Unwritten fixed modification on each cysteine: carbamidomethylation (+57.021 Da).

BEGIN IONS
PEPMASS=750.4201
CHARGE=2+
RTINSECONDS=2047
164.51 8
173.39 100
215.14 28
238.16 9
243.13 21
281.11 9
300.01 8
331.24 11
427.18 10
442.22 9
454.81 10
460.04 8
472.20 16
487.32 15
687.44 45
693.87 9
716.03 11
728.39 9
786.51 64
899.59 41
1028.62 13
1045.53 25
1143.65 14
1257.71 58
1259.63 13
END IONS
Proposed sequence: LQ[+0.9840]NDQ[+0.9840]IVTVGVLAK
ID confidence: fairly confident, 95%
Elemental formula: C66H114N16O23
Calculated monoisotopic mass: 1498.8243 Da
Share of listed intensity explained: 57%
Backbone bonds with an ion: 9 of 13
Protein: Uncharacterized protein (FEAC_00890, A0A0D8FYY8)
Position in protein: 183-196
Species: Ferrimicrobium acidiphilum
Marked peaks:
y8 786.51
y12 1257.71
y7 687.44
y9 899.59
a2 215.14
b2 243.13
b4 472.20
y5 487.32
y11 1143.65
y3 331.24
y13^2+ 693.87

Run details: The specimen is from Ferrimicrobium acidiphilum DSM 19497. The study asks which respiratory proteins let the acidophilic actinobacterium Ferrimicrobium acidiphilum oxidise extracellular ferrous iron, combining in situ absorbance kinetics on intact cells with genomic and proteomic analysis. For the proteome, a single cell pellet was digested and fractionated offline into 12 fractions, each analysed by LC-MS/MS. Proteolysis: trypsin. Peptides were fragmented with HCD and the spectra were recorded on Orbitrap Fusion.